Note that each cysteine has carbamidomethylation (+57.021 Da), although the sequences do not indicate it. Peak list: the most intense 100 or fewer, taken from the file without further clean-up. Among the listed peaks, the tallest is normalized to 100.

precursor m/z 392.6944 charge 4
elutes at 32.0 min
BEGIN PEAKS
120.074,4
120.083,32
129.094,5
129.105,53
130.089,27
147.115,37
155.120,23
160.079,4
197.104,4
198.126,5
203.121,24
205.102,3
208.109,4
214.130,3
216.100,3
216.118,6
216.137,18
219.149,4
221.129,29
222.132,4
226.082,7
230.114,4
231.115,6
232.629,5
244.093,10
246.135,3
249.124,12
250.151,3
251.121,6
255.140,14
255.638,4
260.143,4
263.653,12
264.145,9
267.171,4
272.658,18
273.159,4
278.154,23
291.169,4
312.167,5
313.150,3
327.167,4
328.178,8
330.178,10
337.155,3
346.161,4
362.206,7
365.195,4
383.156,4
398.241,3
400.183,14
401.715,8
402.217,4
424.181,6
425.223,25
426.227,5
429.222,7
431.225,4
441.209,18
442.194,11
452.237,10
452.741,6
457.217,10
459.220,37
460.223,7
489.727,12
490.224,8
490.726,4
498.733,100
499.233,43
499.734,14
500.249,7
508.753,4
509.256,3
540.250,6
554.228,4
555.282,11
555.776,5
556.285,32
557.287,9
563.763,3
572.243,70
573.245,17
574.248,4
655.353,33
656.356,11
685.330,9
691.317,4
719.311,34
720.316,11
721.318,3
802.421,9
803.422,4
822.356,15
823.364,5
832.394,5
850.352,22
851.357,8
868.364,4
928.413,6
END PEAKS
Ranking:
- SKNELGRNEDFMK - firm
Modified residues: none
Chemical formula: C65H106N20O23S
Calculated monoisotopic mass: 1566.7460 Da
Precursor mass error: +1.6 ppm
Cleavages seen: 8 of 12
From protein: Fanconi anemia group M protein (FANCM, Q8IYD8)
Identified fragments: y1 = 147.115, y2 = 278.154, y3 = 425.223, y4 = 540.250, y8++ = 498.733, b2 = 216.137, b3 = 330.178, b4 = 459.220, b4++ = 230.114, y1-NH3 = 130.089, y2-H2O = 260.143, y8-H2O++ = 489.727, b2-H2O = 198.126, b3-H2O = 312.167, b3-NH3 = 313.150, b4-H2O = 441.209, b4-NH3 = 442.194, b10-NH3++ = 563.763, a4 = 431.225, int(GRNE) = 457.217, Imm-F = 120.083, y3 isotope = 426.227, b4 isotope = 460.223, y8-H2O++ isotope = 490.224, y8-H2O++ 2nd isotope = 490.726, y8++ isotope = 499.233, y8++ 2nd isotope = 499.734

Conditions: The sample was sourced from Homo sapiens. Protein cleavage by trypsin. Acquired with HCD fragmentation.